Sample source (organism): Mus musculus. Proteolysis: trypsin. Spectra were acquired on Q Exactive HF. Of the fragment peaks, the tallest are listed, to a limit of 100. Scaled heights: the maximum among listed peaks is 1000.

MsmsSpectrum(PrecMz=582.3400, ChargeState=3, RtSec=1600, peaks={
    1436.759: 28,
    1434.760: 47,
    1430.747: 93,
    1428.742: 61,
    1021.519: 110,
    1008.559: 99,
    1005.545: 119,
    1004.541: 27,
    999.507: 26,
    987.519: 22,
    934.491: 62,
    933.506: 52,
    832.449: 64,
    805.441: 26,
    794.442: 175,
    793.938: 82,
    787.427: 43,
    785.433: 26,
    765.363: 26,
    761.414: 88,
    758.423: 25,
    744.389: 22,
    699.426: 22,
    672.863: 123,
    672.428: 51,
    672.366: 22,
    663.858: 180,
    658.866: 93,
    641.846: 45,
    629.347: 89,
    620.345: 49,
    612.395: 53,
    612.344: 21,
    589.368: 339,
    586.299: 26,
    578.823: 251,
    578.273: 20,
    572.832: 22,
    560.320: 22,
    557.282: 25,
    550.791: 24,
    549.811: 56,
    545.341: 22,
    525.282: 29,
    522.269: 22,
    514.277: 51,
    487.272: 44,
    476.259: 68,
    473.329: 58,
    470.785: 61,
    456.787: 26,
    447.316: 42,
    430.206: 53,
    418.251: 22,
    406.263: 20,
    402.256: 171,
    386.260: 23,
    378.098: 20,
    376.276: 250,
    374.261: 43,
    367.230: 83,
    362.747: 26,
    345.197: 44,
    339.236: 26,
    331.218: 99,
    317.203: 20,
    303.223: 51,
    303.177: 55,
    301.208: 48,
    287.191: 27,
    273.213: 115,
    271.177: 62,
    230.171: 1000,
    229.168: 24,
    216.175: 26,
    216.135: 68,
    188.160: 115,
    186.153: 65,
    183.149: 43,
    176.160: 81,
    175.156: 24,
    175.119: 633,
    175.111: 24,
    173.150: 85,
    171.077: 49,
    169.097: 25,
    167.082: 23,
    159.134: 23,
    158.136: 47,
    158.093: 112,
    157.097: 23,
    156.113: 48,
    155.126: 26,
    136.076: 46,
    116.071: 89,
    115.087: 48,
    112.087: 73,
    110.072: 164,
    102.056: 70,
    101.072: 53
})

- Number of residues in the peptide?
  Residue count: 11.

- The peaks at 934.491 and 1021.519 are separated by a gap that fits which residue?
  A difference of 87.028 is observed; it matches serine (S), residue mass 87.032.

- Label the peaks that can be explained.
  * 175.119 = y1
* 589.368 = y5
* 805.441 = y7
* 934.491 = y8
* 1021.519 = y9
* 367.230 = b1
* 362.747 = b2^2
* 406.263 = b3^2
* 470.785 = b4^2
* 578.823 = b6^2
* 629.347 = b7^2
* 672.863 = b8^2
* 158.093 = y1-NH3
* 271.177 = y2-NH3
* 787.427 = y7-H2O
* 620.345 = b7-H2O^2
* 663.858 = b8-H2O^2
* 339.236 = a1
* 102.056 = immonium E
* 110.072 = immonium H
* 112.087 = immonium R-NH3
* 230.171 = whole tag

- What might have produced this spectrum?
  (+229.16)-HK(+229.16)SETDTSLIR
Match confidence: 0.99

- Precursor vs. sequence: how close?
  Taking 582.3368 as the calculated m/z, the error equals +5.5 ppm.

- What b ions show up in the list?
  b1, b2, b3, b4, b6, b7 and b8.

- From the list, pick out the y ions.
  y1, y5, y7, y8 and y9.